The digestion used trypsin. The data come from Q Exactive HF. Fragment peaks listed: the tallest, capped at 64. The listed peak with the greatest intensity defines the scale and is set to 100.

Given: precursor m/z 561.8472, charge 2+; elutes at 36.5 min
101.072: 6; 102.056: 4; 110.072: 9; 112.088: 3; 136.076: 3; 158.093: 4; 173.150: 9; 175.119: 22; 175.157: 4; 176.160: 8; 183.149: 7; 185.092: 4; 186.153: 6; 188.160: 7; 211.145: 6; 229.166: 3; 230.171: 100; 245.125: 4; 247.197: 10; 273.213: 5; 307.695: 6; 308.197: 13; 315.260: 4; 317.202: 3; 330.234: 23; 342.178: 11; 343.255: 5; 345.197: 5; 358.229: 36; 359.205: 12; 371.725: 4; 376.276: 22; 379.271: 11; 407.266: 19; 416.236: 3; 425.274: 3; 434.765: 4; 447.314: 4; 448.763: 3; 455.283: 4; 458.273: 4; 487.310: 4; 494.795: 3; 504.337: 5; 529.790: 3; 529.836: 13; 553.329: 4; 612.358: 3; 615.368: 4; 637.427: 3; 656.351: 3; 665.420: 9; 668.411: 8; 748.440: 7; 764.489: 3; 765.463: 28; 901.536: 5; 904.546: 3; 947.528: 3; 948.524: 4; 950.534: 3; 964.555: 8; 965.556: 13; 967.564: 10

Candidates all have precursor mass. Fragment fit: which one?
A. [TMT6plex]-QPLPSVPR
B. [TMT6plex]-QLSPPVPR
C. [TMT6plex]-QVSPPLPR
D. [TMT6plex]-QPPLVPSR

D, [TMT6plex]-QPPLVPSR.

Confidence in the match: high
Peak labels:
101.072,immonium Q
112.088,immonium R-NH3
158.093,y1-NH3
175.119,y1
230.171,cleaved tag
245.125,y2-NH3
308.197,internal PPL
330.234,a1
342.178,y3-NH3
358.229,b1
359.205,y3
407.266,internal PPLV
455.283,b2
458.273,y4
553.329,precursor-NH3²⁺
637.427,a4
665.420,b4
668.411,y6
748.440,y7-NH3
764.489,b5
765.463,y7